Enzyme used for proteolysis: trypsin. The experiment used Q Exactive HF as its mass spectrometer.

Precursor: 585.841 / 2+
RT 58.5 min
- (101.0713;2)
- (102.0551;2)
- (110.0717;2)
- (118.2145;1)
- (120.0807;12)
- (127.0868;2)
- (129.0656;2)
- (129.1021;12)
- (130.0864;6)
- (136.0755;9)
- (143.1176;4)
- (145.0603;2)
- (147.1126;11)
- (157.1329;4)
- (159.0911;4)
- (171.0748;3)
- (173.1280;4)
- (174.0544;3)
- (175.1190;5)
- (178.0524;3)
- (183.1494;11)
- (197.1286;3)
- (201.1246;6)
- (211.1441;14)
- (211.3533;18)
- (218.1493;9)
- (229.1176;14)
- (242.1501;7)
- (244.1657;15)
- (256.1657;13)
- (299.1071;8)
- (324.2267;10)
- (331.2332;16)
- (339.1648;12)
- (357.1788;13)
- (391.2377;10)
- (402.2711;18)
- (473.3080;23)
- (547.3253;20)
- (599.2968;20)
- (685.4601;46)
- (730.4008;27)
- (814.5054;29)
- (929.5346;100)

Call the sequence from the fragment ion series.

Precursor neutral mass is 1169.667 Da (m/z 585.841, charge state 2+).

y ladder as read from the C-terminus, with water plus a proton (19.018) as the base:
y1 147.1126: +128.0948 = K
y2 218.1493: +71.0367 = A
y3 331.2332: +113.0839 = L/I
y4 402.2711: +71.0379 = A
y5 473.3080: +71.0369 = A
y7 685.4601: +212.1521 = a gap consistent with L/I + V
y8 814.5054: +129.0453 = E
y9 929.5346: +115.0292 = D
How far from the last y ion to MH+? 241.14 = a gap consistent with L/I + Q

The b-ion series, read from the N-terminus, with a start of 1.007 (one proton):
b? 129.0656: +128.0583 = a gap consistent with Q, or A + G
b? 242.1501: +113.0845 = L/I
b? 357.1788: +115.0287 = D

Putting the steps together: <128.0583>LDE<212.1521>AALAK. This is not a full sequence. Leu and Ile weigh the same, so both are written L.

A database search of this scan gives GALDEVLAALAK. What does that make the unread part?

GA accounts for the 128.0583 gap (calc. 128.059).
VL accounts for the 212.1521 gap (calc. 212.152).
The peptide's calculated mass is 1169.666 Da.

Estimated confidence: 99%
Assigned peaks:
147.1126,y1
218.1493,y2
331.2332,y3
402.2711,y4
473.3080,y5
685.4601,y7
814.5054,y8
929.5346,y9
129.0656,b2
242.1501,b3
357.1788,b4
129.1021,y1-H2O
130.0864,y1-NH3
201.1246,y2-NH3
339.1648,b4-H2O
101.0713,a2
229.1176,LD internal
256.1657,LAA internal
102.0551,immonium E